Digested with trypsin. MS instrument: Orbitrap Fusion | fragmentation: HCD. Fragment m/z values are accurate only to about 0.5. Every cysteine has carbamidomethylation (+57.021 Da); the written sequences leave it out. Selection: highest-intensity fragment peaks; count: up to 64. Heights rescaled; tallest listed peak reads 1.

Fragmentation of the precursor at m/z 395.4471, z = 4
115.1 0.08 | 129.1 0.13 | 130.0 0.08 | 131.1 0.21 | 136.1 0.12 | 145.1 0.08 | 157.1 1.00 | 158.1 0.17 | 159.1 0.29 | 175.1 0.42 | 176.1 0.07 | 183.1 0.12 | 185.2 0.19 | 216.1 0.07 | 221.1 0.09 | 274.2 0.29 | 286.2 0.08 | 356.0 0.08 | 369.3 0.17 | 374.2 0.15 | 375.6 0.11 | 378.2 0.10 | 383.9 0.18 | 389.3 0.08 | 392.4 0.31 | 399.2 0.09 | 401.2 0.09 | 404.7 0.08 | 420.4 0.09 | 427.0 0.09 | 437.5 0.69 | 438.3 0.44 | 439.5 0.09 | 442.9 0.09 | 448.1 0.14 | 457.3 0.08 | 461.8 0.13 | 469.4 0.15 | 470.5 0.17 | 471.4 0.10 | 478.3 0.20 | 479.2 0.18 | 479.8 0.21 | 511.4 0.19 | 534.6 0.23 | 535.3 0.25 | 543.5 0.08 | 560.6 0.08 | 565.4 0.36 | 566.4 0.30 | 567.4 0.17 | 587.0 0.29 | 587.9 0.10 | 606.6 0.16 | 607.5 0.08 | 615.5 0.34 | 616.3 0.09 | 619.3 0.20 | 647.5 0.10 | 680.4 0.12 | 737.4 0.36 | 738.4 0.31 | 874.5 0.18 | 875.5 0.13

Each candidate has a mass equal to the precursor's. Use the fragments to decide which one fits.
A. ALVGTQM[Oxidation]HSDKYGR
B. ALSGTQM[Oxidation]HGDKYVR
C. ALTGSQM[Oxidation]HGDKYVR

Selected: C, ALTGSQM[Oxidation]HGDKYVR. Count of matched b and y ions: 5 for A, 12 for B and 14 for C.

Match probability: 0.99
Matched peaks: 175.1 is y1 | 274.2 is y2 | 565.4 is y4 | 680.4 is y5 | 737.4 is y6 | 369.3 is y6^2 | 874.5 is y7 | 511.4 is y8^2 | 647.5 is y11^2 | 185.2 is b2 | 286.2 is b3 | 157.1 is a2 or y1-H2O | 437.5 is y3 or y7^2 | 136.1 is Y immonium